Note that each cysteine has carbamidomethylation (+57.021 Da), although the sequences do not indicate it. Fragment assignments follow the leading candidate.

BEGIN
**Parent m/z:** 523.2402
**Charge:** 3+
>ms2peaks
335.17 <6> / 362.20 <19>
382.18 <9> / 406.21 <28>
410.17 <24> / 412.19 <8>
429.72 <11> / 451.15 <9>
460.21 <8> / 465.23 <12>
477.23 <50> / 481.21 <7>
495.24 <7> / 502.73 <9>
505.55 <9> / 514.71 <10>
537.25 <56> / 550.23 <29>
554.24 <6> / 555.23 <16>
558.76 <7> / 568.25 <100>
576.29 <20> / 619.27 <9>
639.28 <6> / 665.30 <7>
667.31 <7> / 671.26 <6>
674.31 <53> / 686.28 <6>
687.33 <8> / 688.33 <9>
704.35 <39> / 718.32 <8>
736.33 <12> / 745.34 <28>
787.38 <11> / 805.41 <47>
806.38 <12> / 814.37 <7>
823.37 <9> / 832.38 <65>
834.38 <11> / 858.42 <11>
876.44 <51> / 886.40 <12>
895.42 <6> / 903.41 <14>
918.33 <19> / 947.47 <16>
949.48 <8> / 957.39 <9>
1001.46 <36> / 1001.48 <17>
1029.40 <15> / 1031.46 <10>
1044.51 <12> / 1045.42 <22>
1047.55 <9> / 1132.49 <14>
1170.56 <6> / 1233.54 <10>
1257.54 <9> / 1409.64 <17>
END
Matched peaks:
mz,ion
335.17,y3
406.21,y4
537.25,y5
674.31,y6
745.34,y7
832.38,y8
903.41,y9
1409.64,y14
568.25,b6
665.30,b7
736.33,b8
823.37,b9
412.19,b9^2
1031.46,b11
1233.54,b13
814.37,y8-18
886.40,y9-17
550.23,b6-18
718.32,b8-18
410.17,internal HGTN
Sequence: SAHGTNPASAHMAGMK
Conf.: 0.99
Modifications: none | Chemical formula: C63H102N22O21S2 | Precursor error: -2.8 ppm | Matched intensity: 44% | Bond coverage: 9 of 15 | From protein: Glycine dehydrogenase (decarboxylating), mitochondrial (Gldc, Q91W43) | Position in protein: 654-669 | Protein's organism: Mus musculus | Residues whose order the peaks leave open: S1-A2, H3-N6, G14-K16

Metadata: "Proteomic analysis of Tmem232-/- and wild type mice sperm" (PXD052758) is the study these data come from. This sample is of Mus musculus origin. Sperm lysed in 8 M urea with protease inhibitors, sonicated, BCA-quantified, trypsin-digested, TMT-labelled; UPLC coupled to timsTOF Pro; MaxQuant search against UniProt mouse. Experimental condition: material: sperm from caudal epididymis; time: 8 weeks old; multiplexed genotypes: Tmem232 knockout and wild type. Enzyme used for proteolysis: trypsin. Acquisition was done on timsTOF Pro. Note that fragments of known charge are reported as if singly charged.